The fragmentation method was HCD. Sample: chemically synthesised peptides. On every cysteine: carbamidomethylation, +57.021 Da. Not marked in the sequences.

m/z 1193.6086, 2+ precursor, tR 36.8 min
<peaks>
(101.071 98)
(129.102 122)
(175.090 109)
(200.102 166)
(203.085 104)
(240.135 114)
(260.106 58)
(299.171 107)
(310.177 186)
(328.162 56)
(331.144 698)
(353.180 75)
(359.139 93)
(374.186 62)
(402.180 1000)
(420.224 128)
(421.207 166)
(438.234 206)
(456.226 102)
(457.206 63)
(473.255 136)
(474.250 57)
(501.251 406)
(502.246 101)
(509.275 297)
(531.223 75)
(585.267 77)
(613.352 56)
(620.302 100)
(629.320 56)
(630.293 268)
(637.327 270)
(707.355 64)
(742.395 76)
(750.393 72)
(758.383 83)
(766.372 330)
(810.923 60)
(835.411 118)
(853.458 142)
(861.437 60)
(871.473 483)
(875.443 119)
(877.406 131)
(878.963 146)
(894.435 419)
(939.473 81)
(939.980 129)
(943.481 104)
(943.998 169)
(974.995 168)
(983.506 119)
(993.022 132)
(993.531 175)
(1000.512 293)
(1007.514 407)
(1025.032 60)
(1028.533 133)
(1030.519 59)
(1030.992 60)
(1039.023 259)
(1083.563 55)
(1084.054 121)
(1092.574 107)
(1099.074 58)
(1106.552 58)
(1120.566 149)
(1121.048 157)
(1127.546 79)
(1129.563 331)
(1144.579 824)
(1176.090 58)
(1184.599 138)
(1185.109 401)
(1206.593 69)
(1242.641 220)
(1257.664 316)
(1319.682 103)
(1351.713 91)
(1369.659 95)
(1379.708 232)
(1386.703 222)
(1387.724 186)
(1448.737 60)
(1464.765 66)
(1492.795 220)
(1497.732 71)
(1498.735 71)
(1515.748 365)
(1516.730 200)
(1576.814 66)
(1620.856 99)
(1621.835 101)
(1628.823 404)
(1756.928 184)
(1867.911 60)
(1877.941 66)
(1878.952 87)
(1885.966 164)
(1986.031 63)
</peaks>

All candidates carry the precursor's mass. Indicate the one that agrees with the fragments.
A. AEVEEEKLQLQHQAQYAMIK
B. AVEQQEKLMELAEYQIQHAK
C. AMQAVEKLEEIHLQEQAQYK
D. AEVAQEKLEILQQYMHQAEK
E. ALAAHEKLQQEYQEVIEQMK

Option: C; peptide: AMQAVEKLEEIHLQEQAQYK.

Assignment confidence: very high, 99%
Marked peaks:
b4 402.180
y9 1144.579
b3 331.144
b8 871.473
y7 894.435
y8 1007.514
b5 501.251
y13 1628.823
prec-17^2+ 1185.109
y12 1515.748
b10 1129.563
y6 766.372
y10 1257.664
y4 509.275
b9 1000.512
y5 637.327
b6 630.293
b18^2+ 1039.023
b12 1379.708
y11 1386.703
b11 1242.641
b13 1492.795
y3 438.234
y2 310.177
y14 1756.928
y16^2+ isotope 993.531
b17^2+ 974.995
QA internal 200.102
y3-17 421.207
y15 1885.966
b19^2+ 1120.566
y14^2+ 878.963
b8-18 853.458
prec-18^2+ 1184.599
a5 473.255
y17^2+ 1028.533
y16^2+ 993.022
y7-17 877.406
b16^2+ isotope 939.980
y3-18 420.224
y1-18 129.102
y18-17^2+ 1084.054
b15^2+ 875.443
a2 175.090
y18^2+ 1092.574
QAV internal 299.171
y15^2+ 943.481
b2 203.085
y5-17 620.302
b14 1620.856
Imm-Q 101.071
y11-17 1369.659
a12 1351.713
b16 isotope 1878.952
b7 758.383
b16^2+ 939.473
y9-17 1127.546
y12-17 1498.735
y12-18 1497.732
b16 1877.941
QEQA internal 457.206
a4 374.186
b14^2+ 810.923
b18-17^2+ 1030.519
MQ internal 260.106
QAQ internal 328.162
y18-18^2+ 1083.563